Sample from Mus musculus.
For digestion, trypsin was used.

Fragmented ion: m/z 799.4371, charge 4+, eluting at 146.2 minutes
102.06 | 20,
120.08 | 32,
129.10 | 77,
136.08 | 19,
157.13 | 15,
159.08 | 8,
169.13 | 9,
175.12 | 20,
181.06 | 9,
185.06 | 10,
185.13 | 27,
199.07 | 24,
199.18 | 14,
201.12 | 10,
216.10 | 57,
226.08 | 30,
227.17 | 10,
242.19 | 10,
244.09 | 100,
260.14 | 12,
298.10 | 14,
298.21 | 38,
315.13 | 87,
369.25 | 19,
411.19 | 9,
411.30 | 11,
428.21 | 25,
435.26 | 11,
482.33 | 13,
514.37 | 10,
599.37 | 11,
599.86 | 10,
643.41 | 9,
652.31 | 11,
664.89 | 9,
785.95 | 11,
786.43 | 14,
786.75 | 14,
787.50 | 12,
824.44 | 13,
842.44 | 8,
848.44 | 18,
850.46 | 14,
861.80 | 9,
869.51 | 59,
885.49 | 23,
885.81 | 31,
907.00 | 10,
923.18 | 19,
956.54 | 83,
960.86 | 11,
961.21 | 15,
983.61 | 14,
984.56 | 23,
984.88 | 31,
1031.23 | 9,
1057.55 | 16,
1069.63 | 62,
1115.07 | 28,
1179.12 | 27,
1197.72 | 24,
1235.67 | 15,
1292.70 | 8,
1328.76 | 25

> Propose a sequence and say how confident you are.
1) NEALIALLKDGEDLEELMKLSPEELLLR 0.99

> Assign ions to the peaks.
175.12: y1; 514.37: y4; 643.41: y5; 869.51: y7; 435.26: y7^2; 956.54: y8; 1069.63: y9; 1197.72: y10; 599.37: y10^2; 1328.76: y11; 664.89: y11^2; 785.95: y13^2; 850.46: y14^2; 907.00: y15^2; 1057.55: y18^2; 1115.07: y19^2; 1179.12: y20^2; 786.43: y20^3; 1235.67: y21^2; 861.80: y22^3; 885.49: y23^3; 923.18: y24^3; 960.86: y25^3; 984.56: y26^3; 244.09: b2; 315.13: b3; 428.21: b4; 226.08: b2-H2O; 298.10: b3-NH3; 411.19: b4-NH3; 216.10: a2; 157.13: internal AL-CO; 185.13: internal AL; 199.18: internal LI-CO; 201.12: internal LS; 227.17: internal LI; 242.19: internal LK; 260.14: internal MK; 298.21: internal ALI; 369.25: internal ALIA; 411.30: internal LIAL; 102.06: imm E

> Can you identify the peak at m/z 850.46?
Ion: y14^2. m/z: 850.46. Corresponds to the last 14 residues (EELMKLSPEELLLR), charge 2+.

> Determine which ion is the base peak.
m/z 244.09 is due to b2, that is, the first 2 residues (NE), charge 1+.

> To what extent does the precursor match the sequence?
Compared with the calculated m/z (799.4362), the error amounts to +1.2 ppm.